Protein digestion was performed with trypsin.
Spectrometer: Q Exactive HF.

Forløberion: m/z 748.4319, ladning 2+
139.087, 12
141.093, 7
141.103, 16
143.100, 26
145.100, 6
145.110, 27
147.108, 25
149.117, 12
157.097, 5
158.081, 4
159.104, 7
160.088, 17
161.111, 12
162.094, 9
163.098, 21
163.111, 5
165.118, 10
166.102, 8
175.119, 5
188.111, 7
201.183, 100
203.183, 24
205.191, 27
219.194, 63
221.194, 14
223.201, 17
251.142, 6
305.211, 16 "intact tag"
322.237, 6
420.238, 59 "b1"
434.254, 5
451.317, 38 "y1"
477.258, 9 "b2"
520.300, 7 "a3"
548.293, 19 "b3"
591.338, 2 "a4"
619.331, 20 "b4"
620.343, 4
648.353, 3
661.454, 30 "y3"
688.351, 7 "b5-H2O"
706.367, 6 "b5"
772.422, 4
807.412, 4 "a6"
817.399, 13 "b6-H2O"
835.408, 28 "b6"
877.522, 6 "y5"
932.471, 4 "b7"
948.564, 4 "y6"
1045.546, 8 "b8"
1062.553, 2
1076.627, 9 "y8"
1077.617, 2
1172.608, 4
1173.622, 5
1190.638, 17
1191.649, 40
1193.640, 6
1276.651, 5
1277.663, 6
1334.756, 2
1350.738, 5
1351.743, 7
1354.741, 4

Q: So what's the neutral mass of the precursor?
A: The value is 1494.849 Da, the product of (m/z − 1.00728) and 2.

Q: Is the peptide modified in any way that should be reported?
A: Yes. Modification list: an iTRAQ 8-plex tag on the N-terminus and an iTRAQ 8-plex tag on K9.

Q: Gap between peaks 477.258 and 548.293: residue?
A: The residue mass of alanine (A) is 71.037, which matches the gap of 71.035.

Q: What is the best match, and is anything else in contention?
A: [+304.2054]-DGAASEPLK[+304.2054], very strong

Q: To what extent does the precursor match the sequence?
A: Error -0.7 ppm vs. calculated m/z 748.4324.

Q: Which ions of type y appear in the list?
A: y1, y3, y5, y6 and y8.